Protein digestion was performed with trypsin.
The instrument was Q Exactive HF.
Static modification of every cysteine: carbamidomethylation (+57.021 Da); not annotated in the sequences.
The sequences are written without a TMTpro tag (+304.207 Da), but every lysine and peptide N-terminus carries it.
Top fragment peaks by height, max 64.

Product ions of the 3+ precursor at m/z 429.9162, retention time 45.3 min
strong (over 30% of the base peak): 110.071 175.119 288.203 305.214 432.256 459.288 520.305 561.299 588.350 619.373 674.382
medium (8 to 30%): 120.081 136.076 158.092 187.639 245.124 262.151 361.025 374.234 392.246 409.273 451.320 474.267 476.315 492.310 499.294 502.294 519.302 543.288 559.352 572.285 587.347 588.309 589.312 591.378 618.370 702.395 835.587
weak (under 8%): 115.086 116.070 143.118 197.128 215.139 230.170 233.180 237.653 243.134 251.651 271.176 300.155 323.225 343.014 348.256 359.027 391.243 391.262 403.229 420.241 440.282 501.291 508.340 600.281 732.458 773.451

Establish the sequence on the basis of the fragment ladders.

The neutral mass of the precursor (m/z 429.9162, 3+) is 1286.727 Da.

Take water plus a proton (19.018) as the start and read the y series from the C-terminus:
y1 175.119: +156.101 = R
y2 288.203: +113.084 = L/I
y3 403.229: +115.026 = D
y4 474.267: +71.038 = A
y5 588.309: +114.042 = N
Step from the final y ion to the whole peptide (MH+): 699.43 = an unread stretch

From the N-terminus, the b series, with one proton (1.007) as its origin:
b2 459.288: +458.281 = a gap that could be G + P, after taking off the terminal +304.21
b3 587.347: +128.059 = Q

Given the precursor mass, the b ion at 587.347 and the y ion at 588.309 break bonds that are 113.09 apart: L/I

What the steps support is <458.281>QLNADLR; they leave the rest open. L stands for leucine or isoleucine, which have the same mass.

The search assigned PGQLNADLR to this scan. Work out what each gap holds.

458.281 = (+304.21)-PG (calculated 458.281)
Peptide mass: 1286.727 Da (calculated).

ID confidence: 99%
Assignments:
158.092,y1-NH3
175.119,y1
271.176,y2-NH3
288.203,y2
300.155,int. ADL
305.214,whole tag
403.229,y3
459.288,b2
474.267,y4
559.352,a3
587.347,b3
588.309,y5